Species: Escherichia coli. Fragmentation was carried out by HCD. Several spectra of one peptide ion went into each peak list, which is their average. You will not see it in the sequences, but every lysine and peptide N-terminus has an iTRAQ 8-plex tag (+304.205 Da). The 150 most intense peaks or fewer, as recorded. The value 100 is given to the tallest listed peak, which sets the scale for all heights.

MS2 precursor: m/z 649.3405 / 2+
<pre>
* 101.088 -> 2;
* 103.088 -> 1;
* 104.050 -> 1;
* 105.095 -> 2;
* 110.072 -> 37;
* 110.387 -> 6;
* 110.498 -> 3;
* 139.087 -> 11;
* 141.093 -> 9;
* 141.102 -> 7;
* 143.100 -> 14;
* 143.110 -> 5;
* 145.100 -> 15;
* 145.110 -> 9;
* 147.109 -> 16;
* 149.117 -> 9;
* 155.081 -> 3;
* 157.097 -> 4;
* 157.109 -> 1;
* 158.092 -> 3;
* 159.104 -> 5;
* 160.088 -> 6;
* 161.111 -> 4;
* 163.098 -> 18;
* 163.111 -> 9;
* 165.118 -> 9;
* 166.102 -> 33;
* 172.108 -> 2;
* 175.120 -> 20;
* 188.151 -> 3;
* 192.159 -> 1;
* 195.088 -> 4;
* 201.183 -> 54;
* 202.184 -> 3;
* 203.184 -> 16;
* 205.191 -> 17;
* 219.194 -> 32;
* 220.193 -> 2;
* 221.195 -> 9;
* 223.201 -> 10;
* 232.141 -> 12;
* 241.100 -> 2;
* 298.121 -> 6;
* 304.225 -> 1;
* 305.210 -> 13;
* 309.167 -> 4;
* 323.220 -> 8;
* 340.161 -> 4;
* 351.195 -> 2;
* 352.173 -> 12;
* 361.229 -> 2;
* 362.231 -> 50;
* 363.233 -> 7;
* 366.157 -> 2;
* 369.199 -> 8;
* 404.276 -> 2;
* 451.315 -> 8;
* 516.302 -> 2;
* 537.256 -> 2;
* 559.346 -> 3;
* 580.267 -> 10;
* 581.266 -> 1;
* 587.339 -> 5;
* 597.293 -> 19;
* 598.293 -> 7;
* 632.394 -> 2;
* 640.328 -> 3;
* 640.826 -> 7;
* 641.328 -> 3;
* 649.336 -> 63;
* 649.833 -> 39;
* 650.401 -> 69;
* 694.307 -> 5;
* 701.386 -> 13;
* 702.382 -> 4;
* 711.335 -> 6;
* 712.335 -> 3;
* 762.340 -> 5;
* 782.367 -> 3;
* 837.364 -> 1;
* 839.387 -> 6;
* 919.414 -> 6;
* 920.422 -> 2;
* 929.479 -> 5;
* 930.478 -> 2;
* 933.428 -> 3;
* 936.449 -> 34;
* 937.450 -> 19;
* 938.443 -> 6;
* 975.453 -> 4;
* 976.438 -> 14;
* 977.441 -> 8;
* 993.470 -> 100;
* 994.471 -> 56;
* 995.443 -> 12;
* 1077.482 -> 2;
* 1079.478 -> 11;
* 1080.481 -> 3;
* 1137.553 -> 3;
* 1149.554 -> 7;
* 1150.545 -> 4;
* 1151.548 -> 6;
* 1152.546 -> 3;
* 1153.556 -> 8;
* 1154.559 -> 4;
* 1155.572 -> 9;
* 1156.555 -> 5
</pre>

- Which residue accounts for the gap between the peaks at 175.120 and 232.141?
  The residue matching the gap of 57.021 is glycine (G), residue mass 57.021.

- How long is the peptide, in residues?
  Its length is 10 residues.

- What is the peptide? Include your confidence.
  GPGANPMHGR [very high, 99%]

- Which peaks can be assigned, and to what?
  Imm-M 104.05; Imm-H 110.07; y1-H2O 157.11; y1-NH3 158.09; y1 175.12; y2 232.14; whole tag 305.21; internal-PGAN 340.16; y3-NH3 352.17; b1 362.23; b1 13C 363.23; internal-PMH 366.16; y3 369.20; b3 516.30; a4 559.35; y5-NH3 580.27; y5-NH3 13C 581.27; b4 587.34; y5 597.29; y5 13C 598.29; parent-H2O 2+ 640.33; parent-NH3 2+ 640.83; parent-NH3 2+ 13C 641.33; parent 2+ 649.34; parent 2+ 13C 649.83; y6-NH3 694.31; b5 701.39; b5 13C 702.38; y6 711.34; y6 13C 712.34; y7 782.37; y8 839.39; y9-NH3 919.41; y9-NH3 13C 920.42; b7 929.48; b7 13C 930.48; y9 936.45; y9 13C 937.45; y9 13C2 938.44